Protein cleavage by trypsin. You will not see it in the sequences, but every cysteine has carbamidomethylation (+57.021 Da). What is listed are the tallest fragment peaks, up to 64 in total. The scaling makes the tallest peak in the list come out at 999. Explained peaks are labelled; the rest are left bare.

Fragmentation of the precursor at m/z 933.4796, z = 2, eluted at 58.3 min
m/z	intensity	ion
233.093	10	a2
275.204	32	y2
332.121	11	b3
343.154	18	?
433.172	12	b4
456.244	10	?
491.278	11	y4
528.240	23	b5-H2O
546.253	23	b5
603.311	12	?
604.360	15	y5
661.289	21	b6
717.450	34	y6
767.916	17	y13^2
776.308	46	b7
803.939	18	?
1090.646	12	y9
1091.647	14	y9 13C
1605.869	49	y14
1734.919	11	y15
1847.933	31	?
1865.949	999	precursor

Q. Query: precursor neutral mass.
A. Evaluating 2 × (m/z − 1.00728) gives 1864.945 Da.

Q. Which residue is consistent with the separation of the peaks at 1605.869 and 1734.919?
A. Spacing 129.050 -> glutamate (E), residue mass 129.043.

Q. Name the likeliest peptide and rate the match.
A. MEATLDDPYILITDKK, probability 99%

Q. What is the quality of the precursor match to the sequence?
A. Against the calculated m/z of 933.4819, the error is -2.4 ppm.

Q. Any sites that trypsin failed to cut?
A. 1 skipped, after K15.

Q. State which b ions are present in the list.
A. b3, b4, b5, b6 and b7.

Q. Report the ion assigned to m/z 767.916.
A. The signal at m/z 767.916 is annotated y13^2: the last 13 residues (TLDDPYILITDKK), charge 2+.